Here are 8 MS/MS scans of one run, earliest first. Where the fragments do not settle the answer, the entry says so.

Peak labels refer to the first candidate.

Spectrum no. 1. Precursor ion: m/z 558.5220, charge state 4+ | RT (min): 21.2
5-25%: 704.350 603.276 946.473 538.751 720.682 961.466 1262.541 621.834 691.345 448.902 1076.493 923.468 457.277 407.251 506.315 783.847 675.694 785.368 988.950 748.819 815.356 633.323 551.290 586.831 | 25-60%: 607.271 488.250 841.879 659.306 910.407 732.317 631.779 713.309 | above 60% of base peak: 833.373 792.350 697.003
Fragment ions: y4 = 488.250, y5 +D = 603.276, y6 +E = 732.317, y7 +T = 833.373, y8 +K = 961.466, y9 +D = 1076.493, y9 2+ = 538.751, y11 +GE = 1262.541, y11 2+ = 631.779, y12 2+ +Y = 713.309, y13 2+ +A = 748.819, y14 2+ +S = 792.350, y15 2+ +V = 841.879, y16 2+ +H = 910.407, y16 3+ = 607.271, y18 3+ +GV = 659.306, y19 3+ +L = 697.003, y20 3+ +A = 720.682, y7-H2O = 815.356, b14-NH3 2+ = 691.345
Interpretation: AALGVHVSAYGEDKTEDSRPE
Assignment confidence: very high
Stretches of unproven order: G4-V5, G11-E12, S18-E21

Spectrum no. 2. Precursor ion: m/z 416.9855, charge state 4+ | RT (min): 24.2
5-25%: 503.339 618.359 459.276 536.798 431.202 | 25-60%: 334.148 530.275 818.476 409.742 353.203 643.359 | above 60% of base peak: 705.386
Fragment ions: y5 = 618.359, y6 +S = 705.386, y6 2+ = 353.203, y7 +I = 818.476, y7 2+ = 409.742
Interpretation: IITFVSDAISRLSDK
Assignment confidence: low

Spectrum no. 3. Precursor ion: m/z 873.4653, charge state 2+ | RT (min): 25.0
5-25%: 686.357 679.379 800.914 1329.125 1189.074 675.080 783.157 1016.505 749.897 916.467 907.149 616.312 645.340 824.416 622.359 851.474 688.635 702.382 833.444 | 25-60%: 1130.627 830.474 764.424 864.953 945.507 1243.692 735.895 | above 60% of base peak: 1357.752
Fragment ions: y7 = 830.474, y8 +D = 945.507, y9 +K(+57.02) = 1130.627, y10 +L = 1243.692, y10 2+ = 622.359, y11 +N = 1357.752, y11 2+ = 679.379, y13 2+ +GI = 764.424, b6 = 616.312, b8 +K(+57.02)D = 916.467, b12 2+ = 686.357, b13 2+ +V = 735.895, precursor-NH3 2+ = 864.953
Interpretation: SMGINLK(+57.02)DARVEVEK
Assignment confidence: moderate

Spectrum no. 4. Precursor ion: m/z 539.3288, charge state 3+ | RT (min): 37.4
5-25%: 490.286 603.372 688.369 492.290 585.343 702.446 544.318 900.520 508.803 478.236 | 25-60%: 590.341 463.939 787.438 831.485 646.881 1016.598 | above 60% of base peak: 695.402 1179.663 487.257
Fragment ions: y4 = 490.286, y5 +I = 603.372, y6 +V = 702.446, y7 +E = 831.485, y8 +K(+57.02) = 1016.598, y8 2+ = 508.803, y9 +Y = 1179.663, y9 2+ = 590.341, y10 2+ +I = 646.881, y11 2+ +P = 695.402, y11 3+ = 463.939, internal PIYK(+57.02)E = 688.369, internal PIYK(+57.02)EV = 787.438
Interpretation: ILPIYK(+57.02)EVITELK
Assignment confidence: moderate

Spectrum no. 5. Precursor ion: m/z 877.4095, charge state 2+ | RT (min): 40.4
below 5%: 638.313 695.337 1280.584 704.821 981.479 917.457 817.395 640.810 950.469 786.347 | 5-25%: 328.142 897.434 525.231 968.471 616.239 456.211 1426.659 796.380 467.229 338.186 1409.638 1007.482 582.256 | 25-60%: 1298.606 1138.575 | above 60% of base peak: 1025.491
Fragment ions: y2 +YR = 338.186, y3 +E = 467.229, y4 +D = 582.256, y5 +L = 695.337, y6 +T = 796.380, y7 +T = 897.434, y8 +A = 968.471, y9 +G = 1025.491, y10 +I = 1138.575, y11 +C(+57.02) = 1298.606, y12 +Q = 1426.659, b4 = 456.211, b5 +C(+57.02) = 616.239, b7 +IG = 786.347, y8-H2O = 950.469, y9-H2O = 1007.482, y11-H2O = 1280.584, y11-H2O 2+ = 640.810, y12-NH3 = 1409.638
Interpretation: (+27.99)-GELQC(+57.02)IGATTLDEYR
Assignment confidence: low
Runners-up: (+27.99)-GELQC(+57.02)IGATTIDEYR [low]
These differ only by I and L, which have the same mass.

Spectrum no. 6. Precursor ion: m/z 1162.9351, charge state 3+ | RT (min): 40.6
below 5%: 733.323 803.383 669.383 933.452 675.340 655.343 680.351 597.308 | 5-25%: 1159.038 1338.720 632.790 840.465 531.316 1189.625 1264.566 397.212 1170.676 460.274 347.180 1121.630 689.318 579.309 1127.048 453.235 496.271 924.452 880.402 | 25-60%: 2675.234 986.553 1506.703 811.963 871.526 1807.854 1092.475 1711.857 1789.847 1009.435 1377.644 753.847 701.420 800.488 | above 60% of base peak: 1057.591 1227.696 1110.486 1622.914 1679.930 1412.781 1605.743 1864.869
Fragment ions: y4 = 460.274, y5 +A = 531.316, y7 +GL = 701.420, y8 +V = 800.488, y9 +A = 871.526, y10 +N(+0.98) = 986.553, y11 +A = 1057.591, y12 +I = 1170.676, y13 +G = 1227.696, y15 +GQ = 1412.781, y17 +PL = 1622.914, y17 2+ = 811.963, y18 +G = 1679.930, y18 2+ = 840.465, b7 = 733.323, b8 +F = 880.402, b9 +E = 1009.435, b10 +T = 1110.486, b12 +PG = 1264.566, b12 2+ = 632.790, b13 +I = 1377.644, b13 2+ = 689.318, b14 +E = 1506.703, b14 2+ = 753.847, b15 +V = 1605.743, b15 2+ = 803.383, b17 +TT = 1807.854, b18 +G = 1864.869, y14-NH3 = 1338.720, y14-H2O 2+ = 669.383, b10-H2O = 1092.475, b17-H2O = 1789.847
Interpretation: TPGHPENFETPGIEVTTGPLGQGIAN(+0.98)AVGLALAEK
Assignment confidence: very high
Stretches of unproven order: T1-N7, P11-G12, P19-L20, G21-Q22, G29-L30, L32-K35

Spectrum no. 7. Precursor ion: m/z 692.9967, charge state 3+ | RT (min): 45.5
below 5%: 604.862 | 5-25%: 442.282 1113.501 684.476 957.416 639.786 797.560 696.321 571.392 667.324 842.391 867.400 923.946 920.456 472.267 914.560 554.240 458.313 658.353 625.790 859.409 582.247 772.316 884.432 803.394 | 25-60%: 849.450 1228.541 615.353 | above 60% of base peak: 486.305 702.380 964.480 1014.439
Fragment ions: y4 = 486.305, y5 +E = 615.353, y6 +S = 702.380, y7 +F = 849.450, y8 +D = 964.480, b7 = 842.391, b8 +D = 957.416, b9 +G = 1014.439, b10 +V = 1113.501, b11 +D = 1228.541
Interpretation: VEIESLFDGVDFSEPLTR plus an aluminium ion in place of three protons (+23.958 Da), site not determined
Assignment confidence: low

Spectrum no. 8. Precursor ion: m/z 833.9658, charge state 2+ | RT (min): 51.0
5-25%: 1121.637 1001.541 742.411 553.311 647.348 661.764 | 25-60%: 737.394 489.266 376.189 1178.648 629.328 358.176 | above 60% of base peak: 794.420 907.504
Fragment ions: y5 = 553.311, y7 +PS = 737.394, y8 +G = 794.420, y9 +I = 907.504, y11 +TL = 1121.637, y12 +G = 1178.648, b3 +(+27.99)-ISF = 376.189, b4 +L = 489.266, b6 +GT = 647.348, b3-H2O = 358.176, b6-H2O = 629.328, b7-H2O = 742.411
Interpretation: (+27.99)-ISFLGTLIGPSPPSPR
Assignment confidence: high
Stretches of unproven order: I1-F3, P10-S11, P12-R16

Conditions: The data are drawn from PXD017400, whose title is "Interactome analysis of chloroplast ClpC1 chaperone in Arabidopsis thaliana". The analysed material came from Arabidopsis thaliana. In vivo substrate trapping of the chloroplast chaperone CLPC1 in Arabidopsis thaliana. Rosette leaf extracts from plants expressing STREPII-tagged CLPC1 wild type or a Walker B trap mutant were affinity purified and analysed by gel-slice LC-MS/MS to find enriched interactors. Proteolysis was carried out with trypsin. Data acquired on Q Exactive.